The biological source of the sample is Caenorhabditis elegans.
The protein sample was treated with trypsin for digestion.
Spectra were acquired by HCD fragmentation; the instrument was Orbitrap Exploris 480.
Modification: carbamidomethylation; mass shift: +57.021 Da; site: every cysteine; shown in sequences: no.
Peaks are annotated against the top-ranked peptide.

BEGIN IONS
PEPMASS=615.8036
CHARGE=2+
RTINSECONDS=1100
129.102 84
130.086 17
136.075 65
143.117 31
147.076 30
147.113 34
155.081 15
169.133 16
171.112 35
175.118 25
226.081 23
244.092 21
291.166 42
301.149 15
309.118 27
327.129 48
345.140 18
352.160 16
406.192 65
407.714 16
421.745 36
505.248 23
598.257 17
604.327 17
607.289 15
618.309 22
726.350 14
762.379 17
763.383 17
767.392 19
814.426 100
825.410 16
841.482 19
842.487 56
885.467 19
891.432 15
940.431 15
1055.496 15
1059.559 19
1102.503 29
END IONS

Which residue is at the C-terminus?
It is lysine (K).

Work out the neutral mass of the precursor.
A neutral mass of 1229.593 Da follows from (m/z − 1.00728) × 2.

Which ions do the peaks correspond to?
{"147.113": "y1+ +K", "291.166": "y3+ +GS", "406.192": "y4+ +N[+0.9840]", "604.327": "y6+ +VV", "767.392": "y7+ +Y", "1102.503": "y10+ +GDY", "301.149": "b3+ +KGD", "726.350": "b6+ +YYV", "825.410": "b7+ +V", "940.431": "b8+ +N[+0.9840]", "129.102": "y1-H2O+", "130.086": "y1-NH3+", "607.289": "p-NH3++", "136.075": "immonium Y"}

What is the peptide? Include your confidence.
KGDYYVVN[+0.9840]GSK
Match confidence: high, 99%

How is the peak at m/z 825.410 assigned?
Ion b7+ is the peak at m/z 825.410: the first 7 residues (KGDYYVV), charge 1+.

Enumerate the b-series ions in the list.
b3, b6, b7 and b8.

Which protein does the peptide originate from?
Isobutyryl-CoA dehydrogenase, mitochondrial (acdh-9, Q95YB2), residues 165 to 175.

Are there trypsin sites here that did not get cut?
missed=1; after K1.